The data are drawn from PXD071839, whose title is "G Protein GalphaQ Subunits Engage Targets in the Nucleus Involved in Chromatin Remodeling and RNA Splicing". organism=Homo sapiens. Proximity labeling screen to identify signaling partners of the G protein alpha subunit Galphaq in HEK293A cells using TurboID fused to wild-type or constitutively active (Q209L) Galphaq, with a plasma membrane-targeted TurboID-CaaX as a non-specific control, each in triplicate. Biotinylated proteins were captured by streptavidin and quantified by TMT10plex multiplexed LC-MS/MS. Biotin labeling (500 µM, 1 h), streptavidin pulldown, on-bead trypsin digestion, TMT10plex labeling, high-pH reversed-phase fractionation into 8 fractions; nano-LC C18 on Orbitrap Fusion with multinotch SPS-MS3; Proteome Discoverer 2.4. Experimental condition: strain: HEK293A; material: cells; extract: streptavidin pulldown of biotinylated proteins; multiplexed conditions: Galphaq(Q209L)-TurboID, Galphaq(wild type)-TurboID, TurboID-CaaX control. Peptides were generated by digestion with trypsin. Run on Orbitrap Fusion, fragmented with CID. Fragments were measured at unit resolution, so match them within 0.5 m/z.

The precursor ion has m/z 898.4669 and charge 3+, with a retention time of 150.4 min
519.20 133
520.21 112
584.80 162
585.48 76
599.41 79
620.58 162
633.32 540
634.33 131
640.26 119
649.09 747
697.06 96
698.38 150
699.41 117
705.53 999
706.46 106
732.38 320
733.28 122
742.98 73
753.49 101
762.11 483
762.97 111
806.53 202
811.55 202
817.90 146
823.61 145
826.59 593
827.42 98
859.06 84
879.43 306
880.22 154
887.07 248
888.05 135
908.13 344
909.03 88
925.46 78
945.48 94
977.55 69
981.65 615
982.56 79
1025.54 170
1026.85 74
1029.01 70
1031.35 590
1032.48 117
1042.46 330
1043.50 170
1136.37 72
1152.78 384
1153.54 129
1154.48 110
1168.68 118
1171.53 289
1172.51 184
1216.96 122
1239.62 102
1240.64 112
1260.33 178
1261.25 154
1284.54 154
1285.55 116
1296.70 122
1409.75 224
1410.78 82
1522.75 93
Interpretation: [TMTpro]-FFVLNNEAGLLEYFVNEQSR (confidence 0.99)
Modifications: a TMTpro tag on the N-terminus | Molecular formula: C118[13C]7H186N28[15N]2O36 | Monoisotopic mass: 2692.3822 Da | Mass error: -1.2 ppm | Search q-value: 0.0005 | Source protein: Oxysterol-binding protein-related protein 11 (OSBPL11, Q9BXB4) | Protein positions: 79-98 | Species: Homo sapiens | Order not shown by the fragments: F1-F2, N6-E7
Peak identities: 519.20 y4, 633.32 y5, 732.38 y6, 879.43 y7, 1042.46 y8, 1171.53 y9, 1284.54 y10, 599.41 b2, 698.38 b3, 811.55 b4, 925.46 b5, 1168.68 b7, 1239.62 b8, 1296.70 b9, 649.09 b9²⁺, 1409.75 b10, 705.53 b10²⁺, 1522.75 b11, 762.11 b11²⁺, 826.59 b12²⁺, 908.13 b13²⁺, 981.65 b14²⁺, 1031.35 b15²⁺, 1152.78 b17²⁺, 1216.96 b18²⁺, 1260.33 b19²⁺, 634.33 y5 13C, 733.28 y6 13C, 1043.50 y8 13C, 1172.51 y9 13C, 1285.55 y10 13C, 1410.78 b10 13C